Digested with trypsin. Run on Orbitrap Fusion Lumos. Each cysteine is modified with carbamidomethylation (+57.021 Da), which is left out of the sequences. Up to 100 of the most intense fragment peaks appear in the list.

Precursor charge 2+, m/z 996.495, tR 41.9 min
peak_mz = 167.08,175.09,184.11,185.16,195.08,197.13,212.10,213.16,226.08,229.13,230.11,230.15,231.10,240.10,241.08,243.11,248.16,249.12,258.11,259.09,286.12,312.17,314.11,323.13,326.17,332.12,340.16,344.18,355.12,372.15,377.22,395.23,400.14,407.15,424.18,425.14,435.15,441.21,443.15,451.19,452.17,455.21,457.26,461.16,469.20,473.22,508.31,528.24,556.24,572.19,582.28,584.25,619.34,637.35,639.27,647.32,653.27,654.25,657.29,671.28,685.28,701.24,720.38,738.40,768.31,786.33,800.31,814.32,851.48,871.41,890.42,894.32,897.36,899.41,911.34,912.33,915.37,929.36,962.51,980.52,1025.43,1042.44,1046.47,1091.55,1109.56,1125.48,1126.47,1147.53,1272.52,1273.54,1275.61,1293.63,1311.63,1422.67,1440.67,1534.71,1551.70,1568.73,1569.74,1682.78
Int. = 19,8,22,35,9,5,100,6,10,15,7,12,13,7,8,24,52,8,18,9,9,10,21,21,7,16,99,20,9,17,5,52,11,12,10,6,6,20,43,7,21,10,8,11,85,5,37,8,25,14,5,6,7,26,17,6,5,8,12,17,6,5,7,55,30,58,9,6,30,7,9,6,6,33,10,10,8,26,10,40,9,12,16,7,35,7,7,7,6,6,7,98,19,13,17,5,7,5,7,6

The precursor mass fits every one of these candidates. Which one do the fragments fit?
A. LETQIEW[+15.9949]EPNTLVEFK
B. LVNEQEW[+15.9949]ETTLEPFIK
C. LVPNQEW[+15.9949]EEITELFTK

Answer: C
The b and y ion matches total 1 for A, 2 for B and 14 for C.

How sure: probable, 90%
Assignments:
- PNQ internal, 340.16
- y10-H2O, 1293.63
- PNQE internal, 469.20
- y6, 738.40
- y3, 395.23
- y2, 248.16
- EW[+15.9949]E-H2O internal, 443.15
- y8, 980.52
- y4, 508.31
- a2, 185.16
- y9, 1109.56
- y7, 851.48
- y5, 637.35
- EIT internal, 344.18
- y10, 1311.63
- y11, 1440.67
- NQE internal, 372.15
- PNQEW[+15.9949] internal, 671.28
- y11-H2O, 1422.67
- y2-H2O, 230.15
- EW[+15.9949]E internal, 461.16
- y8-H2O, 962.51
- y14++, 890.42
- PNQEW[+15.9949]E internal, 800.31
- ITEL internal, 457.26
- EIT-H2O internal, 326.17
- y6-H2O, 720.38
- y5-H2O, 619.34
- y12-NH3, 1551.70
- y12 13C, 1569.74
- y9-H2O, 1091.55
- y13, 1682.78
- y10-H2O++, 647.32
- b2, 213.16
- EEIT internal, 473.22
- y12, 1568.73
- y3-H2O, 377.22